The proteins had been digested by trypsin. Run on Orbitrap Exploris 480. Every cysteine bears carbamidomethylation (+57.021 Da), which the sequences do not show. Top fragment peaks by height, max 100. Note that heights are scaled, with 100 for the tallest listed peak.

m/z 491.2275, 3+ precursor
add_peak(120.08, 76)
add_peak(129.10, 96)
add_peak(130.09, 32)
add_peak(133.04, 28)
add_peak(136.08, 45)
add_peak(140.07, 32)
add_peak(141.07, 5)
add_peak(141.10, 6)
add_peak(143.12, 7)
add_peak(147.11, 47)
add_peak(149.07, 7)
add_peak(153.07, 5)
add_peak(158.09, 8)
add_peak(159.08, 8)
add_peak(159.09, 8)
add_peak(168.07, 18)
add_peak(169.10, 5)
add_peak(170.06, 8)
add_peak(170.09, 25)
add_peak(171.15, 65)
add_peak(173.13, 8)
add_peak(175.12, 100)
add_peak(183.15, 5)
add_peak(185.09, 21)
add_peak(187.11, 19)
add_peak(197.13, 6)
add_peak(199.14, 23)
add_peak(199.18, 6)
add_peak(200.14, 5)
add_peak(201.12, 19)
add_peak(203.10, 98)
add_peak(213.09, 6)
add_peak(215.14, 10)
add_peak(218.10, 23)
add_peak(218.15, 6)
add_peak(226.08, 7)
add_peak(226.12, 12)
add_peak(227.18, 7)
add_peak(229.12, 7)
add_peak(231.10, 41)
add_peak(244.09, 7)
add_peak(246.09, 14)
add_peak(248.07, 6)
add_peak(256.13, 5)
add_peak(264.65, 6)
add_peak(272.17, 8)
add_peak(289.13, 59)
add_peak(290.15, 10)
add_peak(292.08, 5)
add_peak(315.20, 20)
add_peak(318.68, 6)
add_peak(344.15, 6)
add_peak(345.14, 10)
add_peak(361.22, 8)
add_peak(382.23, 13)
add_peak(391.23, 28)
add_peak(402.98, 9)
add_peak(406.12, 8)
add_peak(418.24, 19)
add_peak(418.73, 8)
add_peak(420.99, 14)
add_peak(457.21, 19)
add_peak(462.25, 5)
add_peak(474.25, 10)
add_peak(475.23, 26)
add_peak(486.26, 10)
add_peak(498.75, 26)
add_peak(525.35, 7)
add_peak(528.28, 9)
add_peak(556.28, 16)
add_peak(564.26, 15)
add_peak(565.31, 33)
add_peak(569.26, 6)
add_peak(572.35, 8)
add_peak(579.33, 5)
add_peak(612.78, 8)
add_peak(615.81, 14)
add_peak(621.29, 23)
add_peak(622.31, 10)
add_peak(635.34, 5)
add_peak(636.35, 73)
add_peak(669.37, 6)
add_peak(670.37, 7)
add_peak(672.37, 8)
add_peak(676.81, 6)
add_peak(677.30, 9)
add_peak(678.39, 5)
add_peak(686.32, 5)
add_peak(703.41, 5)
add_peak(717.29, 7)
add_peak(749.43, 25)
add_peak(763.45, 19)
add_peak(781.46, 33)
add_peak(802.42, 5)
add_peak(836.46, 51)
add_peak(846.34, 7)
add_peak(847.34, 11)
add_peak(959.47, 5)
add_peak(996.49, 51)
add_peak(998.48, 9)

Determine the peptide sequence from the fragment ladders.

For the precursor at m/z 491.2275 in charge state 3+, the neutral mass is 1470.661 Da.

y ladder from the C-terminus, baseline water + proton = 19.018:
y1 175.12: +156.10 = R
y2 290.15: +115.03 = D
y3 418.24: +128.09 = K
y4 565.31: +147.07 = F
y5 636.35: +71.04 = A
y6 749.43: +113.08 = L/I
y7 836.46: +87.03 = S
y8 996.49: +160.03 = C(+57.02)
Beyond the last y ion, up to the whole peptide (MH+): 475.18 = a stretch that the mass alone does not identify

The b series goes from the N-terminus, and its starting value is a proton (1.007):
b2 231.10: +230.09 = a gap, perhaps E + T, or M + V
b3 345.14: +114.04 = N

Between the cleavages of b 345.14 and y 996.49, by the precursor mass: 131.05 = M

The steps fix [gap 230.09]NMCSLAFKDR, where a mass stands for residues that they leave open. L stands for leucine or isoleucine, which have the same mass.

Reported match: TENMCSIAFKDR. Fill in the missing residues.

The gap of 230.09 is TE, calculated 230.090.
Peptide mass: 1470.660 Da (calculated).

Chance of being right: 99%
Fragment matches: 120.08 immonium F; 133.04 immonium C(cam); 158.09 y1-NH3; 175.12 y1; 203.10 a2; 213.09 b2-H2O; 231.10 b2; 290.15 y2; 318.68 y5^2; 345.14 b3; 406.12 int. NMC; 418.24 y3; 418.73 y7^2; 498.75 y8^2; 565.31 y4; 612.78 y10-NH3^2; 621.29 y10^2; 636.35 y5; 676.81 y11-H2O^2; 677.30 y11-NH3^2; 749.43 y6; 836.46 y7; 996.49 y8